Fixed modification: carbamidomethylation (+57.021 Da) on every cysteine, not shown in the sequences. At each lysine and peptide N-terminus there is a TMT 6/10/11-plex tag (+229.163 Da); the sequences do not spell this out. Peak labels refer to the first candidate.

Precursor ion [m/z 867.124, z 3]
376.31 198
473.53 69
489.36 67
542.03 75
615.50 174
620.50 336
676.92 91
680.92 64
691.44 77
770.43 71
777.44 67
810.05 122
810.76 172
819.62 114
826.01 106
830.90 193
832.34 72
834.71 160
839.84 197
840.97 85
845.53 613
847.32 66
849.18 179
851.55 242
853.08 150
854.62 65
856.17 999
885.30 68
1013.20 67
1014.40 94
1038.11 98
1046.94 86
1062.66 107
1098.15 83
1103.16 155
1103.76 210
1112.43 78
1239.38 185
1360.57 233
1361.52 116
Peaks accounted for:
- y1, 376.31
- y2, 489.36
- b9-18^2, 615.50
- y8^2, 620.50
- y9^2, 676.92
- b10^2, 680.92
- y4, 691.44
- b5, 770.43
- y12-18^2 or y12-17^2, 849.18
- y5, 851.55
- b6, 885.30
- b7, 1013.20
- y6, 1014.40
- b16-18^2, 1046.94
- y8, 1239.38
- b10, 1360.57
- b10+i, 1361.52
Match: QIEGLDQSM[Oxidation]LPQYCTTIK, confident
Modifications: oxidation on M9
Molecular formula: C107[13C]8H189N25[15N]2O36S2
Monoisotopic mass: 2598.3439 Da
Intensity explained: 37%
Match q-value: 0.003
Source protein: Kinase D-interacting substrate of 220 kDa (KIDINS220, Q9ULH0)
Measured neutral mass: 2598.350 Da

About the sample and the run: The material is from Homo sapiens. Sample conditions: run type: fraction series; material: hiPSC-derived pancreatic endocrine cells and adult pancreatic islets (mixed in TMT pool); extract: basic pH reversed-phase peptide fraction. Digestion protease: trypsin. Tandem mass spectra were obtained on Orbitrap Fusion by means of CID fragmentation. Fragment m/z values are accurate only to about 0.5.